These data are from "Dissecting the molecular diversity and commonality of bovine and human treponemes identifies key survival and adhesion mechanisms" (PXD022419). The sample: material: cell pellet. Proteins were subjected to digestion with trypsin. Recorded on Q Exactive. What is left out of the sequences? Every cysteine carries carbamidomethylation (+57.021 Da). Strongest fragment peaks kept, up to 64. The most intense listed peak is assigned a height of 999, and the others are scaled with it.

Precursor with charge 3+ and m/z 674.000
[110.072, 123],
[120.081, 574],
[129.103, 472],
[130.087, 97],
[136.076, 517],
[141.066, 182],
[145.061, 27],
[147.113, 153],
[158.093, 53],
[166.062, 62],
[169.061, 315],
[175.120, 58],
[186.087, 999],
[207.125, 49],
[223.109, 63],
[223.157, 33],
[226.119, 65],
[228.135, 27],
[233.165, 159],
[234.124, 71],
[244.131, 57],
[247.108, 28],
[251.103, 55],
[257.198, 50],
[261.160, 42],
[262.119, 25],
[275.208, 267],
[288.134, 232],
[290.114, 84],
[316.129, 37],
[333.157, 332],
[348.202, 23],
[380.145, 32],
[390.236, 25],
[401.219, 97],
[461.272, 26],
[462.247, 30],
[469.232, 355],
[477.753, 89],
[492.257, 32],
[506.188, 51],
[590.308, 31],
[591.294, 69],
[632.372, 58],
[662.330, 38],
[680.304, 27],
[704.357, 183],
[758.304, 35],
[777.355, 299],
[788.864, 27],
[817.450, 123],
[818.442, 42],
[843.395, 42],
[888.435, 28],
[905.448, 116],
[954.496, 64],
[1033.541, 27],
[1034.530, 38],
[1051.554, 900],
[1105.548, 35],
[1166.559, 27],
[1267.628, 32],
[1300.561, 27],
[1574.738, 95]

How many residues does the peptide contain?
Residues: 18.

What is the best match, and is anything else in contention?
{"ANFLGSYTDPHINEADKK": 0.99}

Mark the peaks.
m/z 147.11: y1+
m/z 275.21: y2+
m/z 390.24: y3+
m/z 461.27: y4+
m/z 590.31: y5+
m/z 704.36: y6+
m/z 817.45: y7+
m/z 954.50: y8+
m/z 477.75: y8++
m/z 1051.55: y9+
m/z 1267.63: y11+
m/z 1574.74: y14+
m/z 186.09: b2+
m/z 333.16: b3+
m/z 129.10: y1-H2O+
m/z 130.09: y1-NH3+
m/z 257.20: y2-H2O+
m/z 1033.54: y9-H2O+
m/z 1034.53: y9-NH3+
m/z 169.06: b2-NH3+
m/z 316.13: b3-NH3+
m/z 158.09: a2+
m/z 145.06: internal-GS
m/z 223.11: internal-SY-CO
m/z 228.14: internal-IN
m/z 233.17: internal-FL-CO
m/z 234.12: internal-NF-CO
m/z 244.13: internal-DK
m/z 251.10: internal-SY
m/z 261.16: internal-FL
m/z 262.12: internal-NF
m/z 348.20: internal-PHI
m/z 380.15: internal-YTD
m/z 462.25: internal-PHIN
m/z 662.33: internal-PHINEA
m/z 110.07: immonium H
m/z 120.08: immonium F
m/z 136.08: immonium Y